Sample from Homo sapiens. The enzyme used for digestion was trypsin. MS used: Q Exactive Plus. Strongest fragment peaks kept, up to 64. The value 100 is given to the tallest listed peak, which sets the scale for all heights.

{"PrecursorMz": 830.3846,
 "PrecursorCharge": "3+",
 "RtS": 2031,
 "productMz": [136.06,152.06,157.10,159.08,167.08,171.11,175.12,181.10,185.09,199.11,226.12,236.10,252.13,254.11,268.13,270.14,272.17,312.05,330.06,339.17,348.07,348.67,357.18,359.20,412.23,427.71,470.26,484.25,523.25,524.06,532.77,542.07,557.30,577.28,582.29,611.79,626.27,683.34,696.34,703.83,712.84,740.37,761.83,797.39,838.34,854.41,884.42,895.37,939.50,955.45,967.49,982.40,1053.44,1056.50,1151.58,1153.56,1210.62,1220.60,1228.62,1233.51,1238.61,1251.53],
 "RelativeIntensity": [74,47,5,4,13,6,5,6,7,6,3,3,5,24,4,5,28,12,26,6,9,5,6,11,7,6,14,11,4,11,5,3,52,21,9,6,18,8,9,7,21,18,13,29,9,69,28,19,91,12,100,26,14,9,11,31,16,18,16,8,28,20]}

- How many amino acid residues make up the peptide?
  It contains 26 residues.

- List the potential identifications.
  ASPRPSSGNIPSSPTASGGGS(ph)PTSPR
ID confidence: high

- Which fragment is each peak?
  internal SP-CO 157.10, b_2 159.08, internal SP-H2O 167.08, internal PT-CO 171.11, y_1 175.12, internal PT-H2O 181.10, internal SP 185.09, internal PT 199.11, internal PTA-H2O 252.13, internal PTA 270.14, y_2 272.17, internal SPTA 357.18, y_3 359.20, b_4 412.23, b_9++ 427.71, b_10++ 484.25, b_11++ 532.77, y_5 557.30, y_13-H3PO4++ 577.28, y_13++ 626.27, b_7 683.34, y_16-H3PO4++ 712.84, b_8 740.37, y_16++ 761.83, y_9-H3PO4 797.39, y_8 838.34, b_9 854.41, y_10-H3PO4 884.42, y_9 895.37, a_10 939.50, y_11-H3PO4 955.45, b_10 967.49, y_10 982.40, y_11 1053.44, y_12-H3PO4 1056.50, b_12 1151.58, y_13-H3PO4 1153.56, a_13 1210.62, b_13-H2O 1220.60, b_13 1238.61, y_13 1251.53

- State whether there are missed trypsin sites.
  None present.